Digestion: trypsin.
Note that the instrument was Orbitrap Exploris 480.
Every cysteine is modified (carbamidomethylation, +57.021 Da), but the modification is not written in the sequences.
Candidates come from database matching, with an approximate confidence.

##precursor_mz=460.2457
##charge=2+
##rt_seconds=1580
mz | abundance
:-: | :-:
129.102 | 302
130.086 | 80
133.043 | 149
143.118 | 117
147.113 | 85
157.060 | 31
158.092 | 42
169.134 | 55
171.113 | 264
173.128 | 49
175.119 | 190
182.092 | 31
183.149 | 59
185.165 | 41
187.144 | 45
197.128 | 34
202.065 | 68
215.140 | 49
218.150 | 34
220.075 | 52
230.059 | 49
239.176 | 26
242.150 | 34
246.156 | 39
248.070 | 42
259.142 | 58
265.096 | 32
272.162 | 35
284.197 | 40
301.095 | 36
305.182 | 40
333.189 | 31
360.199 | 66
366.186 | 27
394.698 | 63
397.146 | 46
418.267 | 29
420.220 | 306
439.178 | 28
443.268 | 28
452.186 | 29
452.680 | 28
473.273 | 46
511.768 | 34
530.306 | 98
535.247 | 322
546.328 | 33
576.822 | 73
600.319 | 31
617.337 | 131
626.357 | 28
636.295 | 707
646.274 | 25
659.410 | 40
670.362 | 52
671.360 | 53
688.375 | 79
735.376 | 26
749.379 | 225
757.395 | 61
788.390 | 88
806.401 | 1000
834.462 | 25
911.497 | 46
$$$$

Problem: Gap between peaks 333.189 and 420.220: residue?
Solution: The separation is 87.031, consistent with serine (S) at residue mass 87.032.

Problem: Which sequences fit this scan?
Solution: IGLTDSSAR 0.99

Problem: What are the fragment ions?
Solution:
y8+: 806.401
y6+: 636.295
y5+: 535.247
y4+: 420.220
b2+: 171.113
y7+: 749.379
y1+: 175.119
a2+: 143.118
y8-H2O+: 788.390
y8-H2O++: 394.698
LT internal: 215.140
LT-CO internal: 187.144
y1-NH3+: 158.092
b3+: 284.197
y2+: 246.156
GLT internal: 272.162
LT-H2O internal: 197.128
y3+: 333.189
y7-H2O++: 366.186
Apparently also in the isolation window: KVLQDHLQLSAK [z=3] - y1+ 147.113, y2+ 218.150, y3+ 305.182, y4+ 418.267, y5+ 546.328, y6+ 659.410, y8+ 911.497